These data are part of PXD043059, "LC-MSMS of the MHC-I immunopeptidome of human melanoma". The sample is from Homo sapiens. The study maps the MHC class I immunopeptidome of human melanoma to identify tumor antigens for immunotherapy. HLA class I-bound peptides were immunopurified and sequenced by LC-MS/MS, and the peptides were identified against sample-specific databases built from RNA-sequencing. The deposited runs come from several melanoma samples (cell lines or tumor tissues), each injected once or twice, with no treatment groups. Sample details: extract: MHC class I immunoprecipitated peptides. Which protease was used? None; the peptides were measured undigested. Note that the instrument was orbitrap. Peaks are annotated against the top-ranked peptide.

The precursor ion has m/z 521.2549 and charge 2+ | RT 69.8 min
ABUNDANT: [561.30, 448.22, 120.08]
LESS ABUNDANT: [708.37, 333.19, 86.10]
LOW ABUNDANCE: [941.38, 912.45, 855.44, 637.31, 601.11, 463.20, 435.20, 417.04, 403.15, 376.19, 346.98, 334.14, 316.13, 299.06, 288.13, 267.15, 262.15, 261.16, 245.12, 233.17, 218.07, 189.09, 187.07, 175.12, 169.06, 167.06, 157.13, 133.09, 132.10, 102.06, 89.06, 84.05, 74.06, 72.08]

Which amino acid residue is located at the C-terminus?
That is arginine (R).

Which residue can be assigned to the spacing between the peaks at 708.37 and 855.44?
Taking the difference yields 147.07, in agreement with phenylalanine (F), residue mass 147.07.

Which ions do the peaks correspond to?
175.12 → y1
262.15 → y2
333.19 → y3
448.22 → y4
561.30 → y5
708.37 → y6
855.44 → y7
187.07 → b2
334.14 → b3
245.12 → y2-NH3
169.06 → b2-H2O
316.13 → b3-H2O
463.20 → b4-H2O
102.06 → a1
233.17 → FL-CO internal
261.16 → FL internal
376.19 → FLD internal
84.05 → imm E-H2O
86.10 → imm L/I
120.08 → imm F

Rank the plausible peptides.
EGFFLDASR, firm